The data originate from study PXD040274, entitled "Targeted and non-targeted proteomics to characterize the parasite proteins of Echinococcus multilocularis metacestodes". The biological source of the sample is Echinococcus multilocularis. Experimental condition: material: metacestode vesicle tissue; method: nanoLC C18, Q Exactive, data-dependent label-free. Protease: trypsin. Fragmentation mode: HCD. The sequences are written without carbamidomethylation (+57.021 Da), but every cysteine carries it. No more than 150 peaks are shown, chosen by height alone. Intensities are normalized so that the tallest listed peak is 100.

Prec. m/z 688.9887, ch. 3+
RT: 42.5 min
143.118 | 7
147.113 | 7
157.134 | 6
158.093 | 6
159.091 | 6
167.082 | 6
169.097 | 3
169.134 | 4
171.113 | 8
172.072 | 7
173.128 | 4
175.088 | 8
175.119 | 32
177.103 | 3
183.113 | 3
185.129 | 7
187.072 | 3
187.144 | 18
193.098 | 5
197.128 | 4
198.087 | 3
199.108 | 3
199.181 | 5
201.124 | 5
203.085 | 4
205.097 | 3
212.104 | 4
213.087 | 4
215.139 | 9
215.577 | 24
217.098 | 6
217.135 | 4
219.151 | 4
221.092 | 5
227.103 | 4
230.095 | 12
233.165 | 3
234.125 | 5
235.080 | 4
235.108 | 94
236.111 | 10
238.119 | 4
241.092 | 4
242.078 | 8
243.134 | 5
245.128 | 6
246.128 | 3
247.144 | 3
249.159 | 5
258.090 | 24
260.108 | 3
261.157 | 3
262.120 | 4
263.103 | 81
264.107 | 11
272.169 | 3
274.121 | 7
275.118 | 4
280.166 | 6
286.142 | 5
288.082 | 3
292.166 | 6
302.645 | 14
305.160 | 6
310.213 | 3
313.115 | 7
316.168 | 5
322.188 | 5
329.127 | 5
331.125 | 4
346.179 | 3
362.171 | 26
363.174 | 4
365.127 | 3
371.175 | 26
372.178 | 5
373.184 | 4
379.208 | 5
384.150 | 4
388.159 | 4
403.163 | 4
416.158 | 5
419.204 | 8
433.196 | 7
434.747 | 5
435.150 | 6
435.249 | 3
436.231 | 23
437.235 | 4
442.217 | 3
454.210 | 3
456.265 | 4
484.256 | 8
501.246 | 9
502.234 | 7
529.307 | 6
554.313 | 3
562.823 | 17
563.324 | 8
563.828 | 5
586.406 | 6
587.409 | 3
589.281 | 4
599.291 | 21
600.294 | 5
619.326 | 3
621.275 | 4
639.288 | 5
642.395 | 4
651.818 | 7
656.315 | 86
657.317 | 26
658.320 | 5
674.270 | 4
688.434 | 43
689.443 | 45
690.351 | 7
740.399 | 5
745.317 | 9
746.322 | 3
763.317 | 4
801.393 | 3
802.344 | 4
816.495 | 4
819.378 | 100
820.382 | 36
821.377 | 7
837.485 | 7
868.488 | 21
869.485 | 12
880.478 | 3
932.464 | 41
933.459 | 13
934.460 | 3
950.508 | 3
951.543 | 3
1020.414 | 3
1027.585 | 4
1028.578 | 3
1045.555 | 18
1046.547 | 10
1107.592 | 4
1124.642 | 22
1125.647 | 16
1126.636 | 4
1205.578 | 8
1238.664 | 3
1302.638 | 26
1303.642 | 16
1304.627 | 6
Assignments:
175.119,y1
322.188,y2
379.208,y3
436.231,y4
599.291,y5
656.315,y6
819.378,y7
932.464,y8
1045.555,y9
1205.578,y10
1302.638,y11
651.818,y11++
263.103,b2
362.171,b3
763.317,b8
1020.414,b10
158.093,y1-NH3
305.160,y2-NH3
419.204,y4-NH3
639.288,y6-NH3
802.344,y7-NH3
745.317,b8-H2O
235.108,a2
143.118,int(VA-CO)
169.097,int(AP)
171.113,int(VA)
177.103,int(GF-CO)
187.072,int(AD)
193.098,int(YG-CO)
205.097,int(GF)
219.151,int(FV-CO)
221.092,int(YG)
230.095,int(PC-CO)
246.128,int(CL-CO)
247.144,int(FV)
258.090,int(PC)
262.120,int(GGF)
274.121,int(CL)
329.127,int(APC)
331.125,int(ADGS)
371.175,int(PCL)
416.158,int(SAPC)
484.256,int(PCLL)
236.111,a2 13C
264.107,b2 13C
363.174,b3 13C
372.178,int(PCL) 13C
437.235,y4 13C
600.294,y5 13C
657.317,y6 13C
658.320,y6 13C2
746.322,b8-H2O 13C
820.382,y7 13C
933.459,y8 13C
934.460,y8 13C2
1303.642,y11 13C
Assignment: DFVADGSAPCLLYGYGGFR - 99%
Intensity explained: 59%
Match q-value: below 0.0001
Measured neutral mass: 2063.944 Da